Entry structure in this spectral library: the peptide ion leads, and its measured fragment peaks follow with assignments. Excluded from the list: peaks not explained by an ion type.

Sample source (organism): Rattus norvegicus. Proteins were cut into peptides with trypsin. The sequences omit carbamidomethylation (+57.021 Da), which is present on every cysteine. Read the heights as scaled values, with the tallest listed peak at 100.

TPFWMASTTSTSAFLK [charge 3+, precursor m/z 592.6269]
m/z 104.05 (6) imm(M)
m/z 120.08 (100) imm(F)
m/z 129.10 (27) y1-H2O
m/z 130.09 (29) y1-NH3
m/z 147.11 (32) y1
m/z 159.09 (25) imm(W)
m/z 171.11 (23) a2
m/z 199.11 (14) b2
m/z 242.11 (9) int(AST-H2O)
m/z 260.12 (6) int(AST)
m/z 260.20 (22) y2
m/z 306.14 (15) int(SAF)
m/z 346.18 (17) b3
m/z 407.26 (16) y3
m/z 431.21 (15) int(PFW)
m/z 478.30 (9) y4
m/z 504.26 (9) a4
m/z 532.25 (12) b4
m/z 562.25 (7) int(PFWM)
m/z 565.33 (19) y5
m/z 663.29 (10) b5
m/z 666.38 (19) y6
m/z 734.33 (6) b6
m/z 753.41 (22) y7
m/z 854.46 (10) y8
Reliability: 0.99

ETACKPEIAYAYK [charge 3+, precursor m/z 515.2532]
m/z 102.06 (16) a1
m/z 129.10 (100) y1-H2O
m/z 130.09 (19) y1-NH3
m/z 133.04 (25) imm(C(cam))
m/z 136.08 (66) imm(Y)
m/z 147.11 (29) y1
m/z 203.10 (8) a2
m/z 213.09 (8) b2-H2O
m/z 292.16 (4) y2-H2O
m/z 306.14 (13) int(AYA)
m/z 310.18 (27) y2
m/z 340.19 (10) int(PEI)
m/z 348.19 (4) int(IAY)
m/z 355.20 (3) int(KPE)
m/z 381.21 (17) y3
m/z 411.22 (8) int(PEIA)
m/z 444.15 (3) b4-H2O
m/z 544.28 (13) y4
m/z 574.29 (3) int(PEIAY)
m/z 615.31 (17) y5
m/z 645.32 (4) int(PEIAYA)
m/z 728.40 (7) y6
m/z 798.34 (5) b7-H2O
m/z 857.44 (3) y7
m/z 954.49 (18) y8
Reliability: 0.99

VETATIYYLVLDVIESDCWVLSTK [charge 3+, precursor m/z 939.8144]
m/z 102.06 (12) imm(E)
m/z 129.10 (21) y1-H2O
m/z 130.09 (24) y1-NH3
m/z 136.08 (85) imm(Y)
m/z 147.11 (44) y1
m/z 185.16 (31) int(LV-CO)
m/z 201.12 (53) a2
m/z 213.16 (22) int(LV)
m/z 215.14 (23) int(TI)
m/z 229.12 (83) b2
m/z 248.16 (30) y2
m/z 277.15 (17) int(IY)
m/z 327.13 (28) int(YY)
m/z 328.19 (50) int(VLD)
m/z 330.17 (20) b3
m/z 335.19 (100) y3
m/z 347.12 (19) int(CW)
m/z 440.22 (22) int(IYY)
m/z 441.27 (22) int(LVLD)
m/z 446.18 (17) int(CWV)
m/z 448.28 (72) y4
m/z 547.34 (32) y5
m/z 597.32 (24) b6-H2O
m/z 760.39 (23) b7-H2O
m/z 893.46 (18) y7
m/z 923.45 (24) b8-H2O
m/z 1054.55 (16) b9
m/z 1095.51 (41) y9
m/z 1224.56 (37) y10
m/z 1337.63 (20) y11
Reliability: 0.99

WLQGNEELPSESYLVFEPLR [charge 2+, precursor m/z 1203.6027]
m/z 101.07 (21) imm(Q)
m/z 159.09 (21) imm(W)
m/z 175.12 (17) y1
m/z 272.18 (32) a2
m/z 300.17 (20) b2
m/z 385.26 (43) y3
m/z 428.23 (8) b3
m/z 514.30 (16) y4
m/z 661.36 (16) y5
m/z 677.31 (9) int(PSESYL)
m/z 760.43 (12) y6
m/z 1123.61 (12) y9
m/z 1436.74 (100) y12
m/z 1549.82 (17) y13
Reliability: 0.99

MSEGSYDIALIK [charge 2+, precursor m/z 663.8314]
m/z 102.06 (44) imm(E)
m/z 104.05 (100) imm(M)
m/z 129.10 (48) y1-H2O
m/z 130.09 (36) y1-NH3
m/z 136.08 (94) imm(Y)
m/z 147.11 (55) y1
m/z 191.08 (50) a2
m/z 201.07 (28) b2-H2O
m/z 219.08 (19) b2
m/z 260.20 (25) y2
m/z 274.10 (14) int(SEG)
m/z 298.21 (10) int(IAL)
m/z 300.15 (19) int(DIA)
m/z 330.11 (15) b3-H2O
m/z 373.28 (13) y3
m/z 423.15 (14) int(GSYD)
m/z 444.32 (22) y4
m/z 557.40 (12) y5
m/z 672.43 (11) y6
m/z 979.54 (15) y9
Reliability: 0.99

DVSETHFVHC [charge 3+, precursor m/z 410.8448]
m/z 102.06 (4) imm(E)
m/z 110.07 (92) imm(H)
m/z 120.08 (12) imm(F)
m/z 133.04 (15) imm(C(cam))
m/z 179.05 (30) y1
m/z 187.11 (100) a2
m/z 189.09 (17) int(SE-CO)
m/z 211.12 (3) int(TH-CO)
m/z 215.10 (4) b2
m/z 217.08 (12) int(SE)
m/z 221.10 (2) int(TH-H2O)
m/z 237.13 (9) int(VH)
m/z 239.11 (9) int(TH)
m/z 257.14 (2) int(HF-CO)
m/z 285.13 (7) int(HF)
m/z 298.10 (4) y2-H2O
m/z 316.11 (28) y2
m/z 350.16 (6) y5^2+
m/z 384.20 (7) int(HFV)
m/z 386.18 (8) int(THF)
m/z 400.68 (3) y6^2+
m/z 415.17 (7) y3
m/z 455.19 (4) int(SETH)
m/z 485.25 (3) int(THFV)
m/z 508.72 (4) y8^2+
m/z 562.24 (5) y4
m/z 699.30 (2) y5
m/z 800.35 (3) y6
Reliability: 0.99